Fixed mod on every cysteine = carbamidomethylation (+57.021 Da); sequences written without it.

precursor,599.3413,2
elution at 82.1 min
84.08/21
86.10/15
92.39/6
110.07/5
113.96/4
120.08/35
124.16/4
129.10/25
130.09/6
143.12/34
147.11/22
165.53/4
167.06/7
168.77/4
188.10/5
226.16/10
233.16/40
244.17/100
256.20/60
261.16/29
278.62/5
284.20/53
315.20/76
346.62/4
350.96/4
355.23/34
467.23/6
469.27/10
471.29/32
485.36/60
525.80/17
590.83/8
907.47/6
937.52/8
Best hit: FLSNHKPINK
Conf.: 98%
PTMs: none; Formula: C55H88N16O14; Precursor mass error: +1.2 ppm; Share of listed intensity explained: 37%; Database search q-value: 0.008; Source protein: DNA topoisomerase 1 (topA, P55991); Protein positions: 691-700; Protein's organism: Helicobacter pylori
Marked peaks: 84.08 imm(K-NH3) | 86.10 imm(L/I) | 110.07 imm(H) | 120.08 imm(F) | 129.10 y1-H2O | 130.09 y1-NH3 | 147.11 y1 | 233.16 a2 | 261.16 b2 | 467.23 SNHK internal | 469.27 b8^2 | 471.29 y4 | 525.80 y9^2 | 590.83 p-NH3^2 | 937.52 b8

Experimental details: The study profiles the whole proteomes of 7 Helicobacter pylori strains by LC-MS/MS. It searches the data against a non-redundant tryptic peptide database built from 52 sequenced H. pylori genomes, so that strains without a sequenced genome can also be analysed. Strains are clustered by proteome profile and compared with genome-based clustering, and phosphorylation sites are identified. Recorded for this sample: organism: Helicobacter pylori. Cleavage enzyme: trypsin.